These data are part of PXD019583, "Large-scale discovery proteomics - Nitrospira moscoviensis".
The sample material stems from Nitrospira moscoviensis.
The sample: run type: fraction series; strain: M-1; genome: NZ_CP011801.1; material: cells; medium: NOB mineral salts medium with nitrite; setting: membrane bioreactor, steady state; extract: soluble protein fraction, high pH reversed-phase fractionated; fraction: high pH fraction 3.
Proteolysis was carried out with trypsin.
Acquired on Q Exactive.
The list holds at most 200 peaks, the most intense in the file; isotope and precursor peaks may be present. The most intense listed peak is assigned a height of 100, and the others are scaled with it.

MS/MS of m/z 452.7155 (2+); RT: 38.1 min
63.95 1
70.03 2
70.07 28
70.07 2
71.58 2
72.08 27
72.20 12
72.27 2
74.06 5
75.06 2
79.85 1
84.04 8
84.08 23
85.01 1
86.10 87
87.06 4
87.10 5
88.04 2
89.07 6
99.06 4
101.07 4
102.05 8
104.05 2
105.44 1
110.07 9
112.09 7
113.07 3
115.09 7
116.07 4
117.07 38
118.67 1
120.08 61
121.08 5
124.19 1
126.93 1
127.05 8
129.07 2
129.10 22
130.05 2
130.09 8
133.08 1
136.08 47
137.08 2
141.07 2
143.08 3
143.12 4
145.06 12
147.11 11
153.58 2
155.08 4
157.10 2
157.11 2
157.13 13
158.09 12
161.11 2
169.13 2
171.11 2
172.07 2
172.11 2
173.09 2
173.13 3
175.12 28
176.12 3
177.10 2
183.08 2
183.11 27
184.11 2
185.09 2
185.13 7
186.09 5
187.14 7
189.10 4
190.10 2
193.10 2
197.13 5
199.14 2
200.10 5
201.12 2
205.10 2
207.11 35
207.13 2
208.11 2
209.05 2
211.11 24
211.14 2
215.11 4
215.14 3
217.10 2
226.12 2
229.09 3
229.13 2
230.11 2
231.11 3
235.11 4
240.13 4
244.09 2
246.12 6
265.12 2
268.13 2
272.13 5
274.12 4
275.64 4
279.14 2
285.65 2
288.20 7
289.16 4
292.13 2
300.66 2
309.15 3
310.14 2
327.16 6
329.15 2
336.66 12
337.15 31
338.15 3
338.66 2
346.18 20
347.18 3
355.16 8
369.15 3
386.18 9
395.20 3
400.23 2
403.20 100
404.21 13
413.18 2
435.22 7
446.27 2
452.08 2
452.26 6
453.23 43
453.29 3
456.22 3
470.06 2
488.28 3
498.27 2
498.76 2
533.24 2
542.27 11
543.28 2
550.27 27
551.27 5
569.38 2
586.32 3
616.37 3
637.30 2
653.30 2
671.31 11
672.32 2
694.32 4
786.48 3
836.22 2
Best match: [Gln->pyro-Glu]-QVGSFGGGGR
Estimated probability: 0.99
Theoretical neutral mass: 903.4199 Da
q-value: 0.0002
Observed mass: 903.416 Da
Order not fixed by the main ion series: Q1-V2
Fragment assignments:
| m/z | ion |
|---|---|
| 72.08 | imm. V |
| 84.04 | a1 |
| 101.07 | imm. Q |
| 112.09 | imm. R-NH3 |
| 117.07 | internal GS-CO |
| 120.08 | imm. F |
| 121.08 | imm. F isotope |
| 127.05 | internal GS-H2O |
| 129.10 | internal VG-CO |
| 145.06 | internal GS |
| 157.10 | internal VG |
| 157.11 | y1-H2O |
| 158.09 | y1-NH3 |
| 175.12 | y1 |
| 176.12 | y1 isotope |
| 177.10 | internal FG-CO |
| 183.11 | a2 |
| 184.11 | a2 isotope |
| 193.10 | b2-H2O |
| 205.10 | internal FG |
| 207.11 | internal SF-CO |
| 208.11 | internal SF-CO isotope |
| 211.11 | b2 |
| 215.11 | y2-NH3 |
| 217.10 | internal SF-H2O |
| 229.09 | internal GGGG |
| 235.11 | internal SF |
| 240.13 | a3 |
| 268.13 | b3 |
| 272.13 | y3-NH3 |
| 274.12 | internal GSF-H2O |
| 275.64 | y6²⁺ |
| 289.16 | y3 |
| 292.13 | internal GSF |
| 327.16 | a4 |
| 329.15 | y4-NH3 |
| 337.15 | b4-H2O |
| 338.15 | b4-H2O isotope |
| 338.66 | y8-H2O²⁺ |
| 346.18 | y4 |
| 347.18 | y4 isotope |
| 355.16 | b4 |
| 386.18 | y5-NH3 |
| 403.20 | y5 |
| 404.21 | y5 isotope |
| 533.24 | y6-NH3 |
| 550.27 | y6 |
| 551.27 | y6 isotope |
| 637.30 | y7 |
| 694.32 | y8 |